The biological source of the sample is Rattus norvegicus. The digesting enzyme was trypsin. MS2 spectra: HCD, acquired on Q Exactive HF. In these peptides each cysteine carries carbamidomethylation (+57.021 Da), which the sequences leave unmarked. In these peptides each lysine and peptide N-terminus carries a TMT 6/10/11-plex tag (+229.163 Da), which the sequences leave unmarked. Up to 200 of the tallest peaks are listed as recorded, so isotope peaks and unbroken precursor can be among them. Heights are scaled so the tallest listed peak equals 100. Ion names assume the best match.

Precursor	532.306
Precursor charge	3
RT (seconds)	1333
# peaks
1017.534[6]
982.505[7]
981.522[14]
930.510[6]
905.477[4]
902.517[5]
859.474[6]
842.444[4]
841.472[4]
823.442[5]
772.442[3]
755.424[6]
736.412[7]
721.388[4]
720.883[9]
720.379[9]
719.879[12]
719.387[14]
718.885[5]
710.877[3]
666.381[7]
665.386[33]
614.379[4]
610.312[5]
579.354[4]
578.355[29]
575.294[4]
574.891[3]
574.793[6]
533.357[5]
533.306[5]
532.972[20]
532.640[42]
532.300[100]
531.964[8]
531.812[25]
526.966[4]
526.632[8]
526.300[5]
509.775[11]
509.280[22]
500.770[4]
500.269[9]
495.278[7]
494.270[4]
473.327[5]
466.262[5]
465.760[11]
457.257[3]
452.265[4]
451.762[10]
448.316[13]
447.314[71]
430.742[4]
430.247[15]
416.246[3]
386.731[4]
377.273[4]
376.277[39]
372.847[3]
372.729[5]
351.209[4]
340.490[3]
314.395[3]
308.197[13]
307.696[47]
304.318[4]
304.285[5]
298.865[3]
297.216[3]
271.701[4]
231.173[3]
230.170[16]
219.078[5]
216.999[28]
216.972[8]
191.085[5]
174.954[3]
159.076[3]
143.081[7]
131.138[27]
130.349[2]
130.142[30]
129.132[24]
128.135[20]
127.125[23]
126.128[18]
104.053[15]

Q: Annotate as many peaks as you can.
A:
m/z 376.277: y1
m/z 447.314: y2
m/z 578.355: y3
m/z 665.386: y4
m/z 736.412: y5
m/z 823.442: y6
m/z 981.522: y8
m/z 614.379: b3
m/z 307.696: b3^2
m/z 351.209: b4^2
m/z 772.442: b5
m/z 386.731: b5^2
m/z 859.474: b6
m/z 430.247: b6^2
m/z 930.510: b7
m/z 465.760: b7^2
m/z 1017.534: b8
m/z 509.280: b8^2
m/z 574.793: b9^2
m/z 610.312: b10^2
m/z 719.387: y5-NH3
m/z 755.424: b5-NH3
m/z 841.472: b6-H2O
m/z 842.444: b6-NH3
m/z 457.257: b7-NH3^2
m/z 500.269: b8-H2O^2
m/z 902.517: a7
m/z 526.300: precursor-H2O^3
m/z 526.632: precursor-NH3^3
m/z 532.300: precursor^3
m/z 159.076: SA internal
m/z 191.085: SM-CO internal
m/z 219.078: SM internal
m/z 104.053: imm. M
m/z 230.170: intact tag
m/z 126.128: tag reporter
m/z 127.125: tag reporter
m/z 128.135: tag reporter
m/z 129.132: tag reporter
m/z 130.142: tag reporter
m/z 131.138: tag reporter
m/z 231.173: intact tag isotope
m/z 308.197: b3^2 isotope
m/z 448.316: y2 isotope
m/z 466.262: b7^2 isotope
m/z 500.770: b8-H2O^2 isotope
m/z 526.966: precursor-NH3^3 isotope
m/z 532.640: precursor^3 isotope
m/z 532.972: precursor^3 2nd isotope
m/z 533.306: precursor^3 3rd isotope
m/z 575.294: b9^2 isotope
m/z 579.354: y3 isotope

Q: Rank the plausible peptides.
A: RLDSASASMAK
Chance of being right: 99%

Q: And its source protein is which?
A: Long-chain specific acyl-CoA dehydrogenase, mitochondrial (Acadl, P15650), residues 359 to 369.

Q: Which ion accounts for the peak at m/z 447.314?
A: The ion y2 accounts for m/z 447.314: the last 2 residues (AK), charge 1+.

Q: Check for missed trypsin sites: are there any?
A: 1, after R1.

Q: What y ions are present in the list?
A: y1, y2, y3, y4, y5, y6 and y8.